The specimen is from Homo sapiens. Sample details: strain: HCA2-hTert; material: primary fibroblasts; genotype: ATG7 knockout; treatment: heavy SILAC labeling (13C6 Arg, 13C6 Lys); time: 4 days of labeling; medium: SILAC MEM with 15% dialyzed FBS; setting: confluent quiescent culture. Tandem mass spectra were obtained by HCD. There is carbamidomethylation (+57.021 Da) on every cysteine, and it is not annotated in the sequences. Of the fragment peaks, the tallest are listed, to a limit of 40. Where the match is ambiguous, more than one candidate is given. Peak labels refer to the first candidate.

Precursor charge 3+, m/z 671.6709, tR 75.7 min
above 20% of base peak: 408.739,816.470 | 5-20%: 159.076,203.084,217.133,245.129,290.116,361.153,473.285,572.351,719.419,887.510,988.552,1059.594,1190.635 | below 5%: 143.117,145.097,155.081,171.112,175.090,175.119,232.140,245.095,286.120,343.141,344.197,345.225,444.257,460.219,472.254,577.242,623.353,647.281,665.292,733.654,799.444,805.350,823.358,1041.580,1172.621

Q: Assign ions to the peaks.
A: y1 +R (175.119); y2 +G (232.140); y3 +I (345.225); y4 +Q (473.285); y5 +V (572.351); y6 +F (719.419); y7 +P (816.470); y7^2 (408.739); y8 +A (887.510); y8^2 (444.257); y9 +T (988.552); y10 +A (1059.594); y11 +M (1190.635); b2 +SA (159.076); b3 +M (290.116); b4 +A (361.153); b5 +V (460.219); b8 +ESF (823.358); y7-NH3 (799.444); y10-H2O (1041.580); y11-H2O (1172.621); b4-H2O (343.141); b8-H2O (805.350); int. AV-CO (143.117); int. AV (171.112); int. AM-CO (175.090); int. AM (203.084); int. PF-CO (217.133); int. PF (245.129); int. PFV (344.197); int. PFVQ (472.254)

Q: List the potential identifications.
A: SAMAVESFMATAPFVQIGR (prob. 99%)

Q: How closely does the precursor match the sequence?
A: Calc. m/z 671.6693, error +2.4 ppm.

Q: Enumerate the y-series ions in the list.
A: y1, y2, y3, y4, y5, y6, y7, y8, y9, y10 and y11.

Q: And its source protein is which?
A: Transmembrane protein 43 (TMEM43, Q9BTV4), residues 171 to 189.